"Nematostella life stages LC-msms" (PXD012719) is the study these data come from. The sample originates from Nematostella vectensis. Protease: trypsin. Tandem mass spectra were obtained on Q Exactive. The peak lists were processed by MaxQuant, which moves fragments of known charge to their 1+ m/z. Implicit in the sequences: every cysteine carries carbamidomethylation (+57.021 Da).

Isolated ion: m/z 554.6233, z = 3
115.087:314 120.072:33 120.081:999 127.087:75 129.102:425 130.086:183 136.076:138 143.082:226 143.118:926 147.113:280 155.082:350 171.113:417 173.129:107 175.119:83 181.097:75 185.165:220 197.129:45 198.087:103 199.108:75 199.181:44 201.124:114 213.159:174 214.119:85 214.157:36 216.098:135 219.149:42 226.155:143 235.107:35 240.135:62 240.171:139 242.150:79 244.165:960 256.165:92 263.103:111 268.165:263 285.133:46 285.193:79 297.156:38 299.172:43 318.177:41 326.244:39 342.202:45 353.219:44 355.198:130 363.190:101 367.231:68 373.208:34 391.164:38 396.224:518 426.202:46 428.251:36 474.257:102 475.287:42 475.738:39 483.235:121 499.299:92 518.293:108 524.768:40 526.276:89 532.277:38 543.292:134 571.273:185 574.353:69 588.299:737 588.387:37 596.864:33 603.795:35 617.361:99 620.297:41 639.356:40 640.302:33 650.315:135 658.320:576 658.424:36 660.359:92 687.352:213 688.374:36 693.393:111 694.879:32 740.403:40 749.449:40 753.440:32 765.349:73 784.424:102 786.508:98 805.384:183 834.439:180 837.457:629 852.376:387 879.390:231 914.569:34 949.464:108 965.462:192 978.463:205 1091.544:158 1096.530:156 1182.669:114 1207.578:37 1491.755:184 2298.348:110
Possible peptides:
1) AVPGIQFDFVNTEPK: 99%
Mods: none
Chemical formula: C77H116N18O23
Precursor mass error: +1.2 ppm
Share of listed intensity explained: 51%
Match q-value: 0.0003
Source protein: Hyaluronan/mRNA-binding protein domain-containing protein (NEMVEDRAFT_v1g240667, A7RTY8)
Observed mass: 1660.848 Da
Peak labels:
| m/z | ion |
|---|---|
| 147.113 | y(1) |
| 244.165 | y(2) |
| 373.208 | y(3) |
| 474.257 | y(4) |
| 588.299 | y(5) |
| 834.439 | y(7) |
| 949.464 | y(8) |
| 1096.530 | y(9) |
| 1491.755 | y(13) |
| 171.113 | b(2) |
| 268.165 | b(3) |
| 129.102 | y(1)-H2O |
| 130.086 | y(1)-NH3 |
| 226.155 | y(2)-H2O |
| 355.198 | y(3)-H2O |
| 571.273 | y(5)-NH3 |
| 603.795 | y(10)-H2O(2+) |
| 143.118 | a(2) |
| 240.171 | a(3) |
| 299.172 | internal GIQ |
| 367.231 | internal VPGI |
| 391.164 | internal QFD |
| 396.224 | internal PGIQ |
| 543.292 | internal PGIQF |
| 658.320 | internal PGIQFD |
| 120.081 | imm F |